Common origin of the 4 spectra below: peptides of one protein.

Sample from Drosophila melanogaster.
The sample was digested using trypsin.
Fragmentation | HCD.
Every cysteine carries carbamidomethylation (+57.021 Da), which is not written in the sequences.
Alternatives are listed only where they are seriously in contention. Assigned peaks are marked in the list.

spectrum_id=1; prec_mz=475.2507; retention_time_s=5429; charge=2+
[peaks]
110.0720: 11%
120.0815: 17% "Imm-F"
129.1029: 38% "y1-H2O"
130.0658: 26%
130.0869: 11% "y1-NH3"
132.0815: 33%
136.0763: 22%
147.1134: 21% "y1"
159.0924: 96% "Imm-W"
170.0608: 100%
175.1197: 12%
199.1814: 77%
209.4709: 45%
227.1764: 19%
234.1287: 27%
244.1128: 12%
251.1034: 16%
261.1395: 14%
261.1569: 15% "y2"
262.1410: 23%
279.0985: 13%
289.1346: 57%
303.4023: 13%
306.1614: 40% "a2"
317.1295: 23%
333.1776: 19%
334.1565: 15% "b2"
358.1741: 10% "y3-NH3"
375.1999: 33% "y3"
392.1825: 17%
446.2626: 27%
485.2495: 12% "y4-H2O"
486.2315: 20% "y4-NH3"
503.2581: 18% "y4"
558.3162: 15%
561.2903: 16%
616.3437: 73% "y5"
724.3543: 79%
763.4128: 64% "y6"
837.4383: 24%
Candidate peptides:
1. WFLQNNK - 99%
Probable second peptide in the scan: LLYDLADK, charge 2, m/z 475.77; its peaks: b2 227.18, y2 262.14, y3 333.18, y4 446.26, y5 561.29, y6 724.35, y7 837.44

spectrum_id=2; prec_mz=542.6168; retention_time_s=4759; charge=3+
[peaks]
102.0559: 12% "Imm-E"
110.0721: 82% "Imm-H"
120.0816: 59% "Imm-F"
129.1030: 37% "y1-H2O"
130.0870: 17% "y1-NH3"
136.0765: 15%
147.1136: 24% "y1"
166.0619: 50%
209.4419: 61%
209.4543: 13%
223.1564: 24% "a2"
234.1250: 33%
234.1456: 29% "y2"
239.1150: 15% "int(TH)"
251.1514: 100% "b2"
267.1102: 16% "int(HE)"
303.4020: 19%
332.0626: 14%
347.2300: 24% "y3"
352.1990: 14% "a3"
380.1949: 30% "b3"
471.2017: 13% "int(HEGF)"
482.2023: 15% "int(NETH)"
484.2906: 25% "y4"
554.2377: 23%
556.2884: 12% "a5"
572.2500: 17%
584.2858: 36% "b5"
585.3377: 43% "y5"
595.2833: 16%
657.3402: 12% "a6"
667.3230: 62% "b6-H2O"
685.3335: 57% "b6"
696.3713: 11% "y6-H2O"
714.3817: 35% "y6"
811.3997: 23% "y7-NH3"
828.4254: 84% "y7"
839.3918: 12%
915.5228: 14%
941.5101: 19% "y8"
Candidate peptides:
1. IHEGFTLNETHLSK - 99%

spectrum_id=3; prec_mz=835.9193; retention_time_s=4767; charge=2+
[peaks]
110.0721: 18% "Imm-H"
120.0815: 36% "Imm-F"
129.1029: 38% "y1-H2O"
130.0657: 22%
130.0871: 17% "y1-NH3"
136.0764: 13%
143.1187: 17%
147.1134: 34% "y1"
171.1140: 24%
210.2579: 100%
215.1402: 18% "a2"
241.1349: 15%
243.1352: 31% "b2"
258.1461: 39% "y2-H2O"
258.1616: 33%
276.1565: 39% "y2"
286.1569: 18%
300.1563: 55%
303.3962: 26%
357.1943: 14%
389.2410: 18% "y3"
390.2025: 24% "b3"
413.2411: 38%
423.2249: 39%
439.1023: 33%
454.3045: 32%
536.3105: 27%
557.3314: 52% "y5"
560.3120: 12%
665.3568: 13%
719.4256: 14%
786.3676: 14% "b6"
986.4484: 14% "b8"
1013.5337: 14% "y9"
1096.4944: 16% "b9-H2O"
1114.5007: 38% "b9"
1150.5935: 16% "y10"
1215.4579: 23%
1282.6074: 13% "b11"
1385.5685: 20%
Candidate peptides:
1. ELFMHQEAQPAIEK - 99%

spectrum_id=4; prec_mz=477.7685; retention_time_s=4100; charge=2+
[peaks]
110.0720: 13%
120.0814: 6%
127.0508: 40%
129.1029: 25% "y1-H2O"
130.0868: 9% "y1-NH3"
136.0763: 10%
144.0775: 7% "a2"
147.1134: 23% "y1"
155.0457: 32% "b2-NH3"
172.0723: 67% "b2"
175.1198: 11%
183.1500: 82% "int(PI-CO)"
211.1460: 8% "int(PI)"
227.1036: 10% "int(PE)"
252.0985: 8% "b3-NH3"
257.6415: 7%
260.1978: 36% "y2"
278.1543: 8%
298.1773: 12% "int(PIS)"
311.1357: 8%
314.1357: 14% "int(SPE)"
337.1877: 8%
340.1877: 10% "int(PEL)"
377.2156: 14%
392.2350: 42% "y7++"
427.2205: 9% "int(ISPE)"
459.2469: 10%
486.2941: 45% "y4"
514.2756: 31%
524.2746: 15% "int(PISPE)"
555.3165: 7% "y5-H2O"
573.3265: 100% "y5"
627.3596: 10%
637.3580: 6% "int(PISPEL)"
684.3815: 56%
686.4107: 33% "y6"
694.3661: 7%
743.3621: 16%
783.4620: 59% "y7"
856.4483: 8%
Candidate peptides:
1. GNPISPELK - 99%

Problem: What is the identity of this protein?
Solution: Small ribosomal subunit protein mS39 (Ptcd3, A1Z9A8).

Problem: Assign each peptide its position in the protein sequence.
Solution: ELFMHQEAQPAIEK (106-119), GNPISPELK (160-168), WFLQNNK (193-199), IHEGFTLNETHLSK (627-640).

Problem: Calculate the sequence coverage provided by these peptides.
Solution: Covered residues: 44/652 (7%).